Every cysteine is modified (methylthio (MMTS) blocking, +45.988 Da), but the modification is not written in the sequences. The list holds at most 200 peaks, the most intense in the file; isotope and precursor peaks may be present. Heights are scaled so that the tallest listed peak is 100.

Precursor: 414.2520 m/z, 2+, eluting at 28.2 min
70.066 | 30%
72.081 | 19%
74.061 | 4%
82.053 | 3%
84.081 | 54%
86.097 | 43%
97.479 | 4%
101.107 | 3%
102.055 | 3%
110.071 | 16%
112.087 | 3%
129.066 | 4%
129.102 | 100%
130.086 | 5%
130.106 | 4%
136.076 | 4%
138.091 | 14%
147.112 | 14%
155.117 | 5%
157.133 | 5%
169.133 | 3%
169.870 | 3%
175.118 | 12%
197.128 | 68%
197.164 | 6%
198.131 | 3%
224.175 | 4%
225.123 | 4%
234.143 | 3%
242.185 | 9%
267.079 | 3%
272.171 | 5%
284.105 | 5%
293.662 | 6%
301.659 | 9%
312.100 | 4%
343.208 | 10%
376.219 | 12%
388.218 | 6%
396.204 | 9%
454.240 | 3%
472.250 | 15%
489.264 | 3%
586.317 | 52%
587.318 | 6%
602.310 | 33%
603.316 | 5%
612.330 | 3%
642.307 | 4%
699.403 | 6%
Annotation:
147.112 → y1
234.143 → y2
388.218 → y4
489.264 → y5
586.317 → y6
293.662 → y6^2
699.403 → y7
242.185 → b2
129.102 → y1-H2O
130.086 → y1-NH3
224.175 → b2-H2O
101.107 → a1
70.066 → Imm-P
74.061 → Imm-T
84.081 → Imm-K-NH3
86.097 → Imm-L/I
130.106 → y1-H2O M+1
587.318 → y6 M+1
Proposed sequence: KLPTGPSK (high)
Mods: none; Formula: C37H66N10O11; Error: -2.2 ppm; Matched intensity: 54%; Bond coverage: 6 of 7; Species: Saccharomyces cerevisiae; Measured neutral mass: 826.489 Da; Order taken from the database: G5-P6

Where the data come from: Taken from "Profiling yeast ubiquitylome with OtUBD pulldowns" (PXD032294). Origin (species): Saccharomyces cerevisiae. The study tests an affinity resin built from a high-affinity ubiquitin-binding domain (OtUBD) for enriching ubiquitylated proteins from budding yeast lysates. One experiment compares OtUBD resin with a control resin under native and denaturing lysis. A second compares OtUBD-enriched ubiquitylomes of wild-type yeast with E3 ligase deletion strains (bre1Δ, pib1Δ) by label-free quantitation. Conditions of this sample: material: whole cell lysate, affinity pulldown eluate; medium: YPD; time: mid-exponential phase. Enzyme used for proteolysis: trypsin. Which instrument? Q Exactive.